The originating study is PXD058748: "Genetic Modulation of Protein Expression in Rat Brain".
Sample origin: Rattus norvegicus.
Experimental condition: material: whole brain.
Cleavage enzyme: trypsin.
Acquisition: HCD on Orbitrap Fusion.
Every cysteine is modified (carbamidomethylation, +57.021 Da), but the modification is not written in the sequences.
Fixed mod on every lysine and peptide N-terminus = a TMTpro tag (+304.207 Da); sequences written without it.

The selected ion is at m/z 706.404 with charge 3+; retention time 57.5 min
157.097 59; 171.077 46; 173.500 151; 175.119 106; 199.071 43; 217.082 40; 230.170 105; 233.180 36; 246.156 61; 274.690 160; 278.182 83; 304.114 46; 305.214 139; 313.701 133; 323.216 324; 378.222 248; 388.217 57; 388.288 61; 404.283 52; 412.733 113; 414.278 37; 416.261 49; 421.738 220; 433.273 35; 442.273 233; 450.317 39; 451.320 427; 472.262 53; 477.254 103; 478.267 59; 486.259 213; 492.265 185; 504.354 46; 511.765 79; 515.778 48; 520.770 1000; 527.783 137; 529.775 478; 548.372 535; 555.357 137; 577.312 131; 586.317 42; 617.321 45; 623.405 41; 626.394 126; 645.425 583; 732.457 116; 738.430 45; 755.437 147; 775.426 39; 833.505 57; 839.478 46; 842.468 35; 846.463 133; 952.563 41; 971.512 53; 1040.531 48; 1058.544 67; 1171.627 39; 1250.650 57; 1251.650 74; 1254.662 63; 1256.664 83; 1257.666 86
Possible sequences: {"HLAESESLLTSPPK": 0.90}
PTMs: only the fixed ones
Formula: C82[13C]14H159N19[15N]4O29
Theoretical neutral mass: 2116.2025 Da
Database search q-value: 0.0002
Neutral mass: 2116.190 Da
Order not shown by the fragments: none
Marked peaks:
- b7-H2O²⁺, 520.770
- y3, 645.425
- y2, 548.372
- b7²⁺, 529.775
- y1, 451.320
- y3²⁺, 323.216
- b4²⁺, 378.222
- b1, 442.273
- b5²⁺, 421.738
- b6²⁺, 486.259
- y2²⁺, 274.690
- b4, 755.437
- intact tag, 305.214
- b2, 555.357
- b3²⁺, 313.701
- b8-H2O²⁺, 577.312
- b3, 626.394
- y4, 732.457
- b5-H2O²⁺, 412.733
- b6-H2O²⁺, 477.254
- b2²⁺, 278.182
- b7, 1058.544
- y5, 833.505
- b6, 971.512
- b7-H2O, 1040.531
- SES internal, 304.114
- ES-H2O internal, 199.071
- b8²⁺, 586.317
- ES internal, 217.082
- b8, 1171.627
- a1, 414.278
- b5, 842.468